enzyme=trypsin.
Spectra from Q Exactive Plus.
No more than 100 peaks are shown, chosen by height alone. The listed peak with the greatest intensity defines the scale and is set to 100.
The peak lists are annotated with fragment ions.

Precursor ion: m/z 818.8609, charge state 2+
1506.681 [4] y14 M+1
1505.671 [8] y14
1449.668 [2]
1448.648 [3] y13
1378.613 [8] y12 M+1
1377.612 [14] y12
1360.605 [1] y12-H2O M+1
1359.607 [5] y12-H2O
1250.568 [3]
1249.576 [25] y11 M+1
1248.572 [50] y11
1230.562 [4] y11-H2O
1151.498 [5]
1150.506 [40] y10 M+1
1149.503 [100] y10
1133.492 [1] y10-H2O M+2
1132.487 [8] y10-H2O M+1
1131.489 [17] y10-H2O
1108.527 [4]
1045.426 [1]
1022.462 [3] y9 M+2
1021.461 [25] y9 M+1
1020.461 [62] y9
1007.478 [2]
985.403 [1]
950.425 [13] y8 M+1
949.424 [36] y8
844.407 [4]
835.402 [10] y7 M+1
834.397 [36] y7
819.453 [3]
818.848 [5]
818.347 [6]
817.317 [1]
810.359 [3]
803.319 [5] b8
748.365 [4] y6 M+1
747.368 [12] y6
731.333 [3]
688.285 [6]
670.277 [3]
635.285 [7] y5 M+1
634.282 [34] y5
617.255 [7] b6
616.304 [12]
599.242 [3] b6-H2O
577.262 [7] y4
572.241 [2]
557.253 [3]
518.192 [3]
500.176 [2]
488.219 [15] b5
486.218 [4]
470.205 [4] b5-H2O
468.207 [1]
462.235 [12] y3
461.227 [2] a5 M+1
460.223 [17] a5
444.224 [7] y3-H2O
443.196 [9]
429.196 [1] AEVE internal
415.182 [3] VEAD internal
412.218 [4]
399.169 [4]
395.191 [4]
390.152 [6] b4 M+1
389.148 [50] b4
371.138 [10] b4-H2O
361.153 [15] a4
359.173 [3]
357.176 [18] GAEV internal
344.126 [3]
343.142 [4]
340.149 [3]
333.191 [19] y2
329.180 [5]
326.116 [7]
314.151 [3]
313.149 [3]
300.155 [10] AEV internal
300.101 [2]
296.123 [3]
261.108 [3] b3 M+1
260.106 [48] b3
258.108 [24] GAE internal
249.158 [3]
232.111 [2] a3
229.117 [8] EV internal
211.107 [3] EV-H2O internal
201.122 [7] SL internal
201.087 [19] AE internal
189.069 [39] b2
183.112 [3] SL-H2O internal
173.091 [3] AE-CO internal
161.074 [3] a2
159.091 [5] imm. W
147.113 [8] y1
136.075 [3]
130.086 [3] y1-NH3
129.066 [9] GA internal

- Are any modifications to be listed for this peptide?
  No, there is none to report.

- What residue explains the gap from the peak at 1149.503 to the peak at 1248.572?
  For a gap of 99.069, the match is valine (V), with residue mass 99.068.

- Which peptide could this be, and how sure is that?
  MGAEVEADSLGDEWK
How sure: 99%

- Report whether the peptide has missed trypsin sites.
  Missed sites: 0.

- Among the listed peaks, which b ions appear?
  b2, b3, b4, b5, b6 and b8.

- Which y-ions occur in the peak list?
  y1, y2, y3, y4, y5, y6, y7, y8, y9, y10, y11, y12, y13 and y14.

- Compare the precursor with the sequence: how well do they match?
  Calculated m/z 818.8616 implies an error of -0.9 ppm.